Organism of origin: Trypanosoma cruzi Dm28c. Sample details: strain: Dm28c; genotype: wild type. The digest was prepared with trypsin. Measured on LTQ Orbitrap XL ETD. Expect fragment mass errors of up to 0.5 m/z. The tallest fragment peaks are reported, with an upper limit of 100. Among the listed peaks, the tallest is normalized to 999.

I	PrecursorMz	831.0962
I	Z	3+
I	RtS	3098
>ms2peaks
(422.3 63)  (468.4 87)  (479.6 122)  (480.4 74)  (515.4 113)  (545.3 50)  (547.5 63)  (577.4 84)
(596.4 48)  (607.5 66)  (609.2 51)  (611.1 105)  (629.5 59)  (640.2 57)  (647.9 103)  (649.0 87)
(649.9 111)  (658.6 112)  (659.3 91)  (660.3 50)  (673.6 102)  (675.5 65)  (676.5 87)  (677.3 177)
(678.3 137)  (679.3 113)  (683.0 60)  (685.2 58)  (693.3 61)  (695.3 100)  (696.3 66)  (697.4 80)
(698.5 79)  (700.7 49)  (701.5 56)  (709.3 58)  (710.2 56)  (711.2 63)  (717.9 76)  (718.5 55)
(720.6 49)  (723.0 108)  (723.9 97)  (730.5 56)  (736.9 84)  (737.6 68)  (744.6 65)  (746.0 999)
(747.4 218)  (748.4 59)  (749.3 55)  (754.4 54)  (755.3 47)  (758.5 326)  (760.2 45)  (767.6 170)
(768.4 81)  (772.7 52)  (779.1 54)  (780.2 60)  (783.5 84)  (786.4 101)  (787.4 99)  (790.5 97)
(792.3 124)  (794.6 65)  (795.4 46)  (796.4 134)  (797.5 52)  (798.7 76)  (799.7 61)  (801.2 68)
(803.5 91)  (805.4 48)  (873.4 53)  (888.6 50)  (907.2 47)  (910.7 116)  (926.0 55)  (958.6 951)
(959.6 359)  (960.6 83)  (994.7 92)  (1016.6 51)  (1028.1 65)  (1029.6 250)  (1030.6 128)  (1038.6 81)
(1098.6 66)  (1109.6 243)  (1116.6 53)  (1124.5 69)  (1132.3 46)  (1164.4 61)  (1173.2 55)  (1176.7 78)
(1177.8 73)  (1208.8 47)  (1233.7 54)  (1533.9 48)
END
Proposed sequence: VETGTMKPGDVVTFAPANVTTEVK (99%)
Modified residues: none; Chemical formula: C109H179N27O37S; Bond coverage: 11 of 23; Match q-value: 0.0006; Protein match: Elongation factor 1-alpha (Ef-1-alpha) (TCDM_04654, V5DGZ5); Position in protein: 255-278; Measured neutral mass: 2490.267 Da; Residues the ladder does not order: V1-E2, T3-K7, P8-G9, V11-T13, P16-A17, T20-V23
Matched peaks:
577.4  y5
676.5  y6
790.5  y7
958.6  y9
1029.6  y10
515.4  y10^2
1176.7  y11
796.4  y15^2
1132.3  y22^2
747.4  b7
1016.6  b10
658.6  b13^2
1533.9  b15
767.6  b15^2
1173.2  b23^2
659.3  y6-17
723.0  b14-18^2
758.5  b15-18^2
660.3  y6-17 iso1
748.4  b7 iso1
959.6  y9 iso1
1030.6  y10 iso1
1177.8  y11 iso1